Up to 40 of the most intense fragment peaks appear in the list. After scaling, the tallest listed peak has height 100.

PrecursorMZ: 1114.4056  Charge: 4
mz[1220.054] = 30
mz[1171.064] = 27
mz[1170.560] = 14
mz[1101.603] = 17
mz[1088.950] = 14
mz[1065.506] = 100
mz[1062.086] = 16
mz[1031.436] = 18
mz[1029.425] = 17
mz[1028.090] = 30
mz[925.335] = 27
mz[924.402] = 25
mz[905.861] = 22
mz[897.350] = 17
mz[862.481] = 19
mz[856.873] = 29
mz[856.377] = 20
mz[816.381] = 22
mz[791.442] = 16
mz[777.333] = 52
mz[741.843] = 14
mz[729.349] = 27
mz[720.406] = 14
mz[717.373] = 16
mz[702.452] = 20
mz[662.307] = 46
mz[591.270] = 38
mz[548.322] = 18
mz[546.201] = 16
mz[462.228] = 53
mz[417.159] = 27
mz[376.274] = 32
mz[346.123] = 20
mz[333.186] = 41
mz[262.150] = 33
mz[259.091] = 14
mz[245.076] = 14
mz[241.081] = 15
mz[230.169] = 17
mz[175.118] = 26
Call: [TMT6plex]-K[TMT6plex]DHS[Phospho]DDDNDNDYGEDEEEEDDGGDS[Phospho]DFDAEEASR
ID confidence: 85%
Not ruled out: anything else, probability 15%
Bonds covered: 9 of 33
Protein match: Nuclear ubiquitous casein and cyclin-dependent kinase substrate 1b (nucks1b, A6H8R5)
Residues: 51-84
Species: Danio rerio
Observed mass: 4453.593 Da
Order taken from the database: K1-D2, H3-D26
Peak assignments:
175.118 → y(1)
262.150 → y(2)
333.186 → y(3)
462.228 → y(4)
591.270 → y(5)
662.307 → y(6)
777.333 → y(7)
924.402 → y(8)
702.452 → b(2)
741.843 → b(9)-98^2+
856.377 → b(11)-98^2+
417.159 → internal-EEAS
230.169 → cleaved tag
856.873 → b(11)-98^2+ 13C

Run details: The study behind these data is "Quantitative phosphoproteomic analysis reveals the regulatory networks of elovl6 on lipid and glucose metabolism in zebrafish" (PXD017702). The specimen is from Danio rerio. Liver lysis in 8 M urea, trypsin digestion, TMT labelling and pooling, high-pH reverse-phase fractionation into 6 fractions, IMAC phosphopeptide enrichment; nanoLC (EASY-nLC 1000) Q Exactive Plus DDA, HCD. Conditions of this sample: material: liver; extract: IMAC phosphopeptide enrichment; tmt mix: wild type and elovl6 knockout livers. Proteins were digested with trypsin. Peptides were fragmented with HCD and the spectra were recorded on Q Exactive Plus.